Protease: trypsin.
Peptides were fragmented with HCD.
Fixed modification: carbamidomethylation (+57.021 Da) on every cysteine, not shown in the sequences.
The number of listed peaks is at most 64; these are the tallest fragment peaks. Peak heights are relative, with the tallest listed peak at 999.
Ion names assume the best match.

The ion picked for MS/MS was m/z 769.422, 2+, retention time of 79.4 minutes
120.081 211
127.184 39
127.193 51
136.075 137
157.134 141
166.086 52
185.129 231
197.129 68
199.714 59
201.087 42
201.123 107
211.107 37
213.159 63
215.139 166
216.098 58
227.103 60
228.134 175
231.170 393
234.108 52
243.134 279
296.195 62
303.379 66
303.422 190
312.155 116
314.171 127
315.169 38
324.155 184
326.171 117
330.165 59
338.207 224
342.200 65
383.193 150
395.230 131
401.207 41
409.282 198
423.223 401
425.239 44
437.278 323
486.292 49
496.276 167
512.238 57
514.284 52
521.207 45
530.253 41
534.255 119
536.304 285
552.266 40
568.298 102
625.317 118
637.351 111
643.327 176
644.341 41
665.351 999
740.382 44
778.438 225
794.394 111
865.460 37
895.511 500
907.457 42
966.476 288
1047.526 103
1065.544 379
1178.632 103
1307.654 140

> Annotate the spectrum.
y2 +IV 231.17
y8 895.51
b2 +LA 185.13
b3 +E 314.17
b4 +S 401.21
b5 +I 514.28
b6 +E 643.33
b7 +P 740.38
b9 +PE 966.48
b10 +V 1065.54
b11 +L 1178.63
b12 +E 1307.65
y2-H2O 213.16
y3-H2O 342.20
b4-H2O 383.19
b5-H2O 496.28
b6-H2O 625.32
b10-H2O 1047.53
a2 157.13
a5 486.29
int. ESI-H2O 312.16
int. EPP 324.16
int. PEV 326.17
int. ESI 330.17
int. PPEV 423.22
int. PPEVL 536.30
int. PEVLE 568.30
int. PPEVLE 665.35

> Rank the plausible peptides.
LAESIEPPEVLEIV
Assignment confidence: very high

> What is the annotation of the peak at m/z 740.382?
The m/z 740.382 peak is b7, meaning the first 7 residues (LAESIEP), charge 1+.